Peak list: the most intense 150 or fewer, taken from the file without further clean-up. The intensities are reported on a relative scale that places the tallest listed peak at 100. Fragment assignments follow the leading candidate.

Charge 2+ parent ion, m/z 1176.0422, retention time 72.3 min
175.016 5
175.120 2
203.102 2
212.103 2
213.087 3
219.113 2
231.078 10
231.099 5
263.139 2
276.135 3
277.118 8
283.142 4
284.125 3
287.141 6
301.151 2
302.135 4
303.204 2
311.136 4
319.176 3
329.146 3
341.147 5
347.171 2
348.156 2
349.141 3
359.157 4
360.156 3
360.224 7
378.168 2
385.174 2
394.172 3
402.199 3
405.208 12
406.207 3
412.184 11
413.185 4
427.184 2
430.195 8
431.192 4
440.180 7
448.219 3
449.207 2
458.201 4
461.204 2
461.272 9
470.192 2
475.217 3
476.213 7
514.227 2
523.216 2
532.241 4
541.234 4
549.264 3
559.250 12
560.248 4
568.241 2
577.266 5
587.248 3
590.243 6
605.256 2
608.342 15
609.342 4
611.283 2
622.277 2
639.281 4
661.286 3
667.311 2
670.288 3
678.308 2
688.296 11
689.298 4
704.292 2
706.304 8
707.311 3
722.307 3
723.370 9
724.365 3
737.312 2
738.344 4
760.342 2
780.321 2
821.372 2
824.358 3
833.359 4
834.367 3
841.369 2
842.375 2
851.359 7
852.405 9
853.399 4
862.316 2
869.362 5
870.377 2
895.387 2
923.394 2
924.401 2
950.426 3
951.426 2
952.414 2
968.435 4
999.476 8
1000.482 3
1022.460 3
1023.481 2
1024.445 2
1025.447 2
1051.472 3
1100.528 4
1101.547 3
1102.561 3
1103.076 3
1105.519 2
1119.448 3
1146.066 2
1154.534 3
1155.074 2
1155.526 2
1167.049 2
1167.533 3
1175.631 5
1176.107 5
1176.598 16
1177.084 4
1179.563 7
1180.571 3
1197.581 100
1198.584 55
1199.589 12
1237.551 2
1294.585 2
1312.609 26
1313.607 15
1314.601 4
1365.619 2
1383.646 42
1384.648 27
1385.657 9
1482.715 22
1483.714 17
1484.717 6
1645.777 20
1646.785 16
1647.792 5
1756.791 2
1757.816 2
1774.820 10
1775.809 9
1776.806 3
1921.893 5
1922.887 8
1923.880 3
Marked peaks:
y3: 303.204
y4: 360.224
y5: 461.272
y6: 608.342
y7: 723.370
y8: 852.405
y9: 999.476
y10: 1100.528
y11: 1197.581
y12: 1312.609
y13: 1383.646
y14: 1482.715
y15: 1645.777
y16: 1774.820
y17: 1921.893
b2: 231.099
b3: 302.135
b4: 359.157
b5: 430.195
b6: 577.266
b7: 706.304
b8: 869.362
b9: 968.435
y11-H2O: 1179.563
y12-H2O: 1294.585
y13-H2O: 1365.619
y16-H2O: 1756.791
y16-NH3: 1757.816
b2-H2O: 213.087
b3-H2O: 284.125
b4-H2O: 341.147
b5-H2O: 412.184
b6-H2O: 559.250
b7-H2O: 688.296
b8-H2O: 851.359
b9-H2O: 950.426
a2: 203.102
a5: 402.199
a6: 549.264
a7: 678.308
a8: 841.369
p-H2O 2+: 1167.049
p-NH3 2+: 1167.533
int AF: 219.113
int YV: 263.139
int GAF: 276.135
int FE: 277.118
int EAGA: 329.146
int AGAF: 347.171
int AFE: 348.156
int TFE-H2O: 360.156
int TFE: 378.168
int ADPT: 385.174
int FEY: 440.180
int YVAD: 449.207
int DPTF: 461.204
int PTFE: 475.217
int PTFEN(+0.98): 590.243
int PTFEN(+0.98)F: 737.312
b5-H2O 13C: 413.185
b6-H2O 13C: 560.248
y6 13C: 609.342
b7-H2O 13C: 689.298
b7 13C: 707.311
a8 13C: 842.375
b9-H2O 13C: 951.426
y9 13C: 1000.482
y11-H2O 13C: 1180.571
y11 13C: 1198.584
y11 13C2: 1199.589
y12 13C: 1313.607
y12 13C2: 1314.601
y13 13C: 1384.648
y13 13C2: 1385.657
y14 13C: 1483.714
y14 13C2: 1484.717
y15 13C: 1646.785
y15 13C2: 1647.792
y16 13C: 1775.809
y16 13C2: 1776.806
y17 13C: 1922.887
y17 13C2: 1923.880
Interpretation: TEAGAFEYVADPTFEN(+0.98)FTGGVK
Assignment confidence: firm
Other candidates: none close
PTMs: deamidation on N16
Precursor mass error: +2.4 ppm
Bonds covered: 18 of 21
Order not fixed by the main ion series: T1-E2, G20-K22

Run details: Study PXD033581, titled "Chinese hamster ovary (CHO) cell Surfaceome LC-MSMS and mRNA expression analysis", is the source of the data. Origin (species): Cricetulus griseus. The sample: strain: CHO cells; material: cells; extract: cell surface capture N-glycopeptides (biotin hydrazide, streptavidin, PNGaseF release). The peptides come from proteins digested with trypsin. Measurements were performed with Q Exactive HF-X as the instrument.